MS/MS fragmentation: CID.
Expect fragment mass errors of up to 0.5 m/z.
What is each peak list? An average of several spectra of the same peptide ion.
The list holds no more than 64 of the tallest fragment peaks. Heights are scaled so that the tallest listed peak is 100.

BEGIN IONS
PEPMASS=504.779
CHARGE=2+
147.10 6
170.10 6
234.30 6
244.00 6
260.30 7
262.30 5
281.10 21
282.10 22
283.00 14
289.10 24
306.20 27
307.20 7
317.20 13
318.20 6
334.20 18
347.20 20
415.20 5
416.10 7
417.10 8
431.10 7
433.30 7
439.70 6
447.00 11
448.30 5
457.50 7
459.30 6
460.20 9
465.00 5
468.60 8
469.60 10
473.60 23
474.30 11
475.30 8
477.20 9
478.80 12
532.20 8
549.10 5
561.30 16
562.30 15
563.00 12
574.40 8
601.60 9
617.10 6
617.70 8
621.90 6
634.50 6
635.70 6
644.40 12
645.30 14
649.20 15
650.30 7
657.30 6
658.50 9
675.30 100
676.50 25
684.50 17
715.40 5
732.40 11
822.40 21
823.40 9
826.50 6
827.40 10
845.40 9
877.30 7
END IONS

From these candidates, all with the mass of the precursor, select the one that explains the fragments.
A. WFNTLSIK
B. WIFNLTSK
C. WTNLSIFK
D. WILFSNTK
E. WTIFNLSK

A, namely WFNTLSIK.

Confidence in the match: 0.99
Peak labels: 147.10 y1 | 281.10 y5++ | 306.20 a2 | 334.20 b2 | 347.20 y3 | 431.10 b3-NH3 | 460.20 y4 | 532.20 b4-NH3 | 549.10 b4 | 561.30 y5 | 645.30 b5-NH3 | 657.30 y6-H2O | 675.30 y6 | 822.40 y7 | 823.40 y7 13C | 845.40 b7-NH3